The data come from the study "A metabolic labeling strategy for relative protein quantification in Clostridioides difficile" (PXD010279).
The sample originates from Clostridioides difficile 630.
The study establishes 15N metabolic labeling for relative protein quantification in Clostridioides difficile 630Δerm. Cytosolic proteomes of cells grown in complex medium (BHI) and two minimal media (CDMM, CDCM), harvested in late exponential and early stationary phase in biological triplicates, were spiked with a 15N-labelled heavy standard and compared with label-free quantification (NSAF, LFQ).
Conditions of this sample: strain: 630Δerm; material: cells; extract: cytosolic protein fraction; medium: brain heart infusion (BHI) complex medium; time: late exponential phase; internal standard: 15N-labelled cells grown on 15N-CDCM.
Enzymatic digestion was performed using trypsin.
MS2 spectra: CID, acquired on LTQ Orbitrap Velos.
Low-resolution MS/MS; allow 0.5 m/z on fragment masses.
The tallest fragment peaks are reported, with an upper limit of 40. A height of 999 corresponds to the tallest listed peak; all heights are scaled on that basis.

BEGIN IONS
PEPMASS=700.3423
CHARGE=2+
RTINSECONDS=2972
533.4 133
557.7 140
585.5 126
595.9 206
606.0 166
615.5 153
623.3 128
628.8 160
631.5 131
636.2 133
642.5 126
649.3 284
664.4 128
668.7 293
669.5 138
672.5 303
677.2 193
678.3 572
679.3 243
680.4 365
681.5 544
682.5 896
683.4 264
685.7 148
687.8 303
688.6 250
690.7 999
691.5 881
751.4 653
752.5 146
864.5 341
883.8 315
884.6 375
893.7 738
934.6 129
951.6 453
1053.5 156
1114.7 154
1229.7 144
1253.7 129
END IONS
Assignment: GIDYSLAM[Oxidation]EGSLK
Estimated probability: 0.99
Elemental formula: C60H98N14O22S; Calculated monoisotopic mass: 1398.6701 Da; Bonds covered: 9 of 12; Source protein: Glutamine--fructose-6-phosphate aminotransferase [isomerizing] (glmS, Q18CK9); Protein positions: 475-487; Organism: Clostridioides difficile; Neutral mass: 1398.670 Da; Order not fixed by the main ion series: G1-I2, E9-G10, S11-L12
Annotation:
y5 533.4
y10 2+ 557.7
y11 2+ 615.5
b6-H2O 631.5
b6 649.3
y6 680.4
y7 751.4
y7 isotope 752.5
y8 864.5
y9 951.6
b10 1053.5
y10 1114.7
y11 1229.7
b12 1253.7